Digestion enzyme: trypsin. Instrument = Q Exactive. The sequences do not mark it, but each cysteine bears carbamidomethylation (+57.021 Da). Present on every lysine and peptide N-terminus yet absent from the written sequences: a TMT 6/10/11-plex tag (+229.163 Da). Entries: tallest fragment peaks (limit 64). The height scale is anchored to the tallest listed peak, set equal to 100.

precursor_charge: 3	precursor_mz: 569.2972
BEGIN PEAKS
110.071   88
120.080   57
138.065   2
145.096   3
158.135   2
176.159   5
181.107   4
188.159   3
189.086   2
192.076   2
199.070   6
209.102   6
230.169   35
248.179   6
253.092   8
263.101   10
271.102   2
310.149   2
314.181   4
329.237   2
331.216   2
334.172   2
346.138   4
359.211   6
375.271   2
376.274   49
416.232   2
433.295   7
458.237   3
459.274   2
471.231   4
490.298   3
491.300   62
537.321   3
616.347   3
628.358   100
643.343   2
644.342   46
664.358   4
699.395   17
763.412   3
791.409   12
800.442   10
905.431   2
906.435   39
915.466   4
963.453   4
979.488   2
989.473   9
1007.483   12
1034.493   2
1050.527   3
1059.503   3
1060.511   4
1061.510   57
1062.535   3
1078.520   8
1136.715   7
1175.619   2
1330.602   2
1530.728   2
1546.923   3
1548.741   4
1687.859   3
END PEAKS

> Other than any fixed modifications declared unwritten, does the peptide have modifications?
No, there is none to report.

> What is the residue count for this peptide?
Number of residues: 11.

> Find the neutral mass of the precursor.
First m/z − 1.00728, then × 3: 1704.870 Da.

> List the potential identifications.
EGDIFDTAHDK
ID confidence: 99%

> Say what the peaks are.
y3 628.358
H immonium 110.071
y2 491.300
F immonium 120.080
y1 376.274
b4 644.342
b6 906.435
tag ion 230.169
y4 699.395
b7 1007.483
b5 791.409
internal-FD 263.101
y5 800.442
b7-H2O 989.473
b8 1078.520
internal-HD 253.092
internal-AH 209.102
b1 359.211
internal-AH-CO 181.107
y6 915.466
b8-H2O 1060.511
a8 1050.527
a5 763.412
a4 616.347
y6^2 458.237
y7 1062.535
a7 979.488
b2 416.232
y8 1175.619
internal-TAH 310.149
a1 331.216
b10 1330.602

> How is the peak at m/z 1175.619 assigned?
What appears at m/z 1175.619 is y8, namely the last 8 residues (IFDTAHDK), charge 1+.

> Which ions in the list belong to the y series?
y1, y2, y3, y4, y5, y6, y7 and y8.